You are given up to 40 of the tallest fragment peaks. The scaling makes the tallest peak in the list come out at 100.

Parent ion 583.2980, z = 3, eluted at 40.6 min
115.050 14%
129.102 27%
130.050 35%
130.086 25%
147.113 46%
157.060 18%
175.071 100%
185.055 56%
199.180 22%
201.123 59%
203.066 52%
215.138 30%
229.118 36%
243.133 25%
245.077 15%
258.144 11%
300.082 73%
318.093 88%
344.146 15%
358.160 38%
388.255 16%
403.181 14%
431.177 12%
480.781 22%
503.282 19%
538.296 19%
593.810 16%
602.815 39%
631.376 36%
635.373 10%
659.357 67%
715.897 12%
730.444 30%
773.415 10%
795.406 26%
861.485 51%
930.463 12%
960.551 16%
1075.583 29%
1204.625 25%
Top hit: DSDIIEDVMVKDLQK
Assignment confidence: 0.99
Could also be: none close
Modified residues: none | Intensity explained: 89% | Protein's organism: Homo sapiens | Observed mass: 1746.872 Da
Identified fragments: y1-H2O at 129.102 | y1-NH3 at 130.086 | y1 at 147.113 | a2 at 175.071 | b2-H2O at 185.055 | DI-CO internal at 201.123 | b2 at 203.066 | IE-CO internal at 215.138 | DI internal at 229.118 | IE internal at 243.133 | ED internal at 245.077 | y2-NH3 at 258.144 | b3-H2O at 300.082 | b3 at 318.093 | EDV internal at 344.146 | IED internal at 358.160 | y3 at 388.255 | a4 at 403.181 | b4 at 431.177 | y8 2+ at 480.781 | y4 at 503.282 | y9 2+ at 538.296 | y10-H2O 2+ at 593.810 | y10 2+ at 602.815 | y5 at 631.376 | y11 2+ at 659.357 | y12 2+ at 715.897 | y6 at 730.444 | y13 2+ at 773.415 | y7 at 861.485 | y8 at 960.551 | y9 at 1075.583 | y10 at 1204.625

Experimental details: The sample material stems from Homo sapiens. Peptide fragmentation: HCD.